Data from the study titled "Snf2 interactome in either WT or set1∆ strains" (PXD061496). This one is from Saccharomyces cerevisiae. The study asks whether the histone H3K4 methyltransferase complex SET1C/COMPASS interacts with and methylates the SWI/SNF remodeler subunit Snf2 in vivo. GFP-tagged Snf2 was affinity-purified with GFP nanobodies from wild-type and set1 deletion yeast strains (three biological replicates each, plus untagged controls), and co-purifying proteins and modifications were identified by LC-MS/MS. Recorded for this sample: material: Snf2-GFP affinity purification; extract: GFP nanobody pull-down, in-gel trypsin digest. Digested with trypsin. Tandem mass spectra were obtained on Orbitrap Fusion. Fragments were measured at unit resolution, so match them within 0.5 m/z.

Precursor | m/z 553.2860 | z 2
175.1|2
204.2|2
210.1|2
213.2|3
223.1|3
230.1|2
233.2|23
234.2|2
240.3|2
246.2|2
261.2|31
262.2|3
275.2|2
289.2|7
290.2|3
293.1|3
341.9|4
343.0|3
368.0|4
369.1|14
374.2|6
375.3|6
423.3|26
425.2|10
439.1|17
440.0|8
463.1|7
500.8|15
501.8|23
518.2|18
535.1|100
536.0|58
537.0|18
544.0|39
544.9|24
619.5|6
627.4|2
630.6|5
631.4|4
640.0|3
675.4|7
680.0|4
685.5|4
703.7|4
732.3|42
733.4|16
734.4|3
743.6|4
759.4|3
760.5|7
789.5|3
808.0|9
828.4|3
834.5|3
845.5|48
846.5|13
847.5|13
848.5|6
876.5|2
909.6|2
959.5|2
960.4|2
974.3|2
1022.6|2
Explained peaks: y3 (375.3); y5 (675.4); y6 (732.3); y7 (845.5); y7²⁺ (423.3); b3 (374.2); b8 (959.5); a2 (233.2); y2 or b2 (261.2); prec-H2O²⁺ (544.0); y6 M+1 (733.4); y7 M+1 (846.5)
Plausible peptides: {"LFIGD[Carbamidomethyl]QNNK": "70%"}
Measured neutral mass: 1104.557 Da